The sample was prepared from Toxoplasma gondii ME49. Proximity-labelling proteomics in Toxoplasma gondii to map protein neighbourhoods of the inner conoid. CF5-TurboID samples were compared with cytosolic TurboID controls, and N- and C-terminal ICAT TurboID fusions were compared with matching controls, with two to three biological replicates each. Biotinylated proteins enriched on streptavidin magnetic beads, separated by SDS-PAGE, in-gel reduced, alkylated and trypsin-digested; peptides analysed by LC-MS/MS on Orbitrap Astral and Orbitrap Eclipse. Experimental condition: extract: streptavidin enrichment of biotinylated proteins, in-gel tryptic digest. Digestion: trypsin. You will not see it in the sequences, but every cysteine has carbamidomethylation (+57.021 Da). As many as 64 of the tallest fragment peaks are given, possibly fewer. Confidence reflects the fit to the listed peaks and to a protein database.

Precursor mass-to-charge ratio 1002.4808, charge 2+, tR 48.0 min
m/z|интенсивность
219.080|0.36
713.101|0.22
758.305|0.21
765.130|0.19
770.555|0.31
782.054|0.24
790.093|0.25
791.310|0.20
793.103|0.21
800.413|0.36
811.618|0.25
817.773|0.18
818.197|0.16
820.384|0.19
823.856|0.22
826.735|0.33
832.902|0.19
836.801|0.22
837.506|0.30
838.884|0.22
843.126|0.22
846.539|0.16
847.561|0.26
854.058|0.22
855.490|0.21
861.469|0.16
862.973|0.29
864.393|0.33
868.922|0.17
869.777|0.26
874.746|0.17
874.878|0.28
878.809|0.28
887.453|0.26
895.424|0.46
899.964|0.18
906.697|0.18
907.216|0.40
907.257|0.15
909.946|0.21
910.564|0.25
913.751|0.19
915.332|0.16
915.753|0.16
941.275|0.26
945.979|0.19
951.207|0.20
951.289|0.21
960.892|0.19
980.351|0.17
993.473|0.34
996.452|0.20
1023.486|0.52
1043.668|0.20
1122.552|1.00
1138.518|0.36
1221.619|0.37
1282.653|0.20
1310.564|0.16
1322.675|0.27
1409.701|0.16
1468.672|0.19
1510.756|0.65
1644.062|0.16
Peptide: M[Oxidation]AAGFTSTVVQGSATQEFR [probable, 90%]
Chemical formula: C85H134N24O30S | Calculated monoisotopic mass: 2002.9418 Da | Mass error: +2.6 ppm | Intensity explained: 28% | Bond coverage: 8 of 18 | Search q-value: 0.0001 | From protein: RING-type E3 ubiquitin transferase (TGME49_305940, A0A125YUW2) | Organism: Toxoplasma gondii | Neutral mass: 2002.947 Da | Residues whose order the peaks leave open: M1-A2, A3-F5, G12-R19
Ions assigned: b2+ (219.080) | y7-H2O+ (820.384) | b9-H2O+ (864.393) | y8+ (895.424) | parent-H2O++ (993.473) | y9+ (1023.486) | y10+ (1122.552) | y11+ (1221.619) | y12+ (1322.675) | y13+ (1409.701) | y14+ (1510.756)